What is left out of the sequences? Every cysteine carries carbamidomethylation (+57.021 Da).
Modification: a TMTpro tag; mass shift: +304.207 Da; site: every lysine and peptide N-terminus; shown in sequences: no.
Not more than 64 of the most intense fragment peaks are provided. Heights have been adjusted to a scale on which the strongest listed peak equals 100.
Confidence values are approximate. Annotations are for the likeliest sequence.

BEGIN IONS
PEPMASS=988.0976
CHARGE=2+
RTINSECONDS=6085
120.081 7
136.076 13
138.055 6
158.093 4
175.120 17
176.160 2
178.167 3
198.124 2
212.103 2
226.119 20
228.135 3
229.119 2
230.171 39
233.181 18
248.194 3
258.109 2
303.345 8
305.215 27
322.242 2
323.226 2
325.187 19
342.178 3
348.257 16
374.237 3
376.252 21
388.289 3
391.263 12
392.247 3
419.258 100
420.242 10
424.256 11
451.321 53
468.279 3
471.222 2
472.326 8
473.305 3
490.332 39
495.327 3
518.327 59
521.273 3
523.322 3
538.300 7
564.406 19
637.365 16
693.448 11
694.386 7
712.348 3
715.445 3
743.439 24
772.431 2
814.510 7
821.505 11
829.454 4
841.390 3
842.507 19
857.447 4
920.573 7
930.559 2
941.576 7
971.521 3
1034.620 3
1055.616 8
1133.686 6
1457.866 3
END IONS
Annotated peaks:
198.12 int PQ-CO
226.12 int PQ
228.14 int QV
258.11 int QE
305.22 tag ion
325.19 int VPQ
342.18 int NVQ
391.26 a1
419.26 b1
424.26 int VPQV
451.32 y1
471.22 int NVQE
490.33 a2
518.33 b2
538.30 int PQVVN
564.41 y2
637.37 int PQVVNV
693.45 y3
715.45 a4
743.44 b4
814.51 a5
821.51 y4
842.51 b5
920.57 y5
941.58 b6
1034.62 y6
1055.62 b7
1133.69 y7
1457.87 y10
Match: NVPQVVNVQELK
Reliability: confident, 99%
Modifications: only the fixed ones; Monoisotopic mass: 1974.1759 Da; Matched intensity: 68%; From protein: Nucleoporin 214 (Nup214, D4ACK1); Position in protein: 1187-1198; Species: Rattus norvegicus; Neutral mass: 1974.181 Da

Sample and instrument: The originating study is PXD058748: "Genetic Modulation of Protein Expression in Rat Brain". Sample from Rattus norvegicus. Experimental condition: material: whole brain. Digestion was done with trypsin. Instrument used: Orbitrap Fusion. Fragmentation used: HCD.